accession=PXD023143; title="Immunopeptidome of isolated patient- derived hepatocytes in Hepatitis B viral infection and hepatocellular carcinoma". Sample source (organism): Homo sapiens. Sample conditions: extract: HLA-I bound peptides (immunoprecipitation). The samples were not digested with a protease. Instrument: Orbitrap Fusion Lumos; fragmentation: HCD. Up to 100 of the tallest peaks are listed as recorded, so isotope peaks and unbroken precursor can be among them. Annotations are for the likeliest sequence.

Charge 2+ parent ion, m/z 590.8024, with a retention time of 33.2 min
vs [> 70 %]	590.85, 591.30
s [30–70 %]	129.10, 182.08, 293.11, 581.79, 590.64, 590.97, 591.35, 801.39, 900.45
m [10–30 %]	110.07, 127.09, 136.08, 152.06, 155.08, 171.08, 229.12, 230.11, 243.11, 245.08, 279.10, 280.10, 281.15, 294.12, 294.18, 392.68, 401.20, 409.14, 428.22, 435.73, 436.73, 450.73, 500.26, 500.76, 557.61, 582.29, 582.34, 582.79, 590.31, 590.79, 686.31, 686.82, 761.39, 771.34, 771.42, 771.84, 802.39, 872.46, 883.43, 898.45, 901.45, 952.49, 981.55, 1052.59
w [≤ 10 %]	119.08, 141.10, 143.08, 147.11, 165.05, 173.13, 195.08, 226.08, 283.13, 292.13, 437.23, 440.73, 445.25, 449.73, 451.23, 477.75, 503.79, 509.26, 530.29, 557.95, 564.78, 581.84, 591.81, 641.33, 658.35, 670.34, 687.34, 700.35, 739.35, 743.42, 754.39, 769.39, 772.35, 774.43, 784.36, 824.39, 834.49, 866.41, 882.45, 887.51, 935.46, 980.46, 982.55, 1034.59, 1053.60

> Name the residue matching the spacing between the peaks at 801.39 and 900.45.
The match is valine (V): gap 99.06, residue mass 99.07.

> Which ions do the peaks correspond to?
y1	182.08
y2	281.15
b2	243.11
b6	687.34
b7	801.39
b7²⁺	401.20
b8	900.45
b8²⁺	450.73
b2-NH3	226.08
b7-NH3	784.36
b7-NH3²⁺	392.68
b8-H2O	882.45
b8-NH3	883.43
a8	872.46
Y immonium	136.08
b8²⁺ 13C	451.23
b7 13C	802.39
b8 13C	901.45

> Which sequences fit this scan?
- NQQKSTNVVY (prob. 0.99)